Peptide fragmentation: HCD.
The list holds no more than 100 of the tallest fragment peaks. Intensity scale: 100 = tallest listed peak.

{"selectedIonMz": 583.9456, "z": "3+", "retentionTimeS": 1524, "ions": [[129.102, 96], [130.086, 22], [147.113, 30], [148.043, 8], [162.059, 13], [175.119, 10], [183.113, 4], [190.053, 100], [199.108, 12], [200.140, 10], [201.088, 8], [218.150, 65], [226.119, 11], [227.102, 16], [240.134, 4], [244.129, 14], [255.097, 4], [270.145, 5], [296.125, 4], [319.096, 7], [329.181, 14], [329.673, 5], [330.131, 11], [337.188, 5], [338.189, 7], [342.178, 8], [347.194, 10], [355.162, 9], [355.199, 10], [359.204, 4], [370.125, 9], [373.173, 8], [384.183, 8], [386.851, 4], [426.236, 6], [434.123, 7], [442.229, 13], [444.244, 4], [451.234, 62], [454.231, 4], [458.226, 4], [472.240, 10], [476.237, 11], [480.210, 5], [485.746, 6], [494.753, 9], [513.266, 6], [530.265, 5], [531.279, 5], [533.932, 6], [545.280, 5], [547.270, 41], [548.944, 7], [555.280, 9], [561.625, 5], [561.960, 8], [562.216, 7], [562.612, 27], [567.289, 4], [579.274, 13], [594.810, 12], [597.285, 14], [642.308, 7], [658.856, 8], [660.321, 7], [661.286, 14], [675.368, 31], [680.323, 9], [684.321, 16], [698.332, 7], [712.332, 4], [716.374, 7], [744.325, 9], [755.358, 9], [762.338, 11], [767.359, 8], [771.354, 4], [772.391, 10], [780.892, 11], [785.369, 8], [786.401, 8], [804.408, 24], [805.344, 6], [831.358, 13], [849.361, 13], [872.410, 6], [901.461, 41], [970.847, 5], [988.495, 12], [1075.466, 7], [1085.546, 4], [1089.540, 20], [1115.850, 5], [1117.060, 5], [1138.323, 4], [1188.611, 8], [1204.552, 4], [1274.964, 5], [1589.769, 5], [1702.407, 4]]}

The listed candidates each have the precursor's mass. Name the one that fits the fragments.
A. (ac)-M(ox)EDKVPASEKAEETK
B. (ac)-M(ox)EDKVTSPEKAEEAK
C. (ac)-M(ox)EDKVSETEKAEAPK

B = (ac)-M(ox)EDKVTSPEKAEEAK.

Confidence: 99%
Assigned peaks:
| m/z | ion |
|---|---|
| 190.05 | b1 |
| 129.10 | y1-H2O |
| 218.15 | y2 |
| 451.23 | y8++ |
| 547.27 | y5 |
| 901.46 | y8 |
| 675.37 | y6 |
| 147.11 | y1 |
| 562.61 | parent-CH4SO+++ |
| 804.41 | y7 |
| 130.09 | y1-NH3 |
| 1089.54 | y10 |
| 227.10 | int. PE |
| 684.32 | int. PEKAEE |
| 244.13 | int. DK |
| 597.29 | b5-CH4SO |
| 661.29 | b5 |
| 329.18 | y3-H2O |
| 849.36 | b7 |
| 442.23 | y8-H2O++ |
| 831.36 | b7-H2O |
| 162.06 | a1 |
| 988.50 | y9 |
| 199.11 | int. PE-CO |
| 594.81 | y11++ |
| 476.24 | y4 |
| 762.34 | b6 |
| 780.89 | y14++ |
| 330.13 | int. AEE |
| 472.24 | int. EDKV |
| 347.19 | y3 |
| 200.14 | y2-H2O |
| 355.20 | int. PEK |
| 772.39 | y14-NH3++ |
| 355.16 | int. EDK-H2O |
| 555.28 | int. PEKAE |
| 370.13 | b3-CH4SO |
| 744.33 | b6-H2O |
| 494.75 | y9++ |
| 1188.61 | y11 |
| 201.09 | int. AE |
| 373.17 | int. EDK |
| 786.40 | y7-H2O |
| 785.37 | b7-CH4SO |
| 658.86 | y12++ |
| 338.19 | y6++ |
| 716.37 | y13++ |
| 562.22 | b4 |
| 698.33 | b6-CH4SO |
| 434.12 | b3 |
| 319.10 | b2 |
| 1075.47 | b9 |
| 485.75 | y9-H2O++ |
| 426.24 | int. PEKA |
| 329.67 | y6-NH3++ |
| 337.19 | int. PEK-H2O |
| 545.28 | y10++ |
| 444.24 | int. DKVT |
| 458.23 | y4-H2O |
| 255.10 | b2-CH4SO |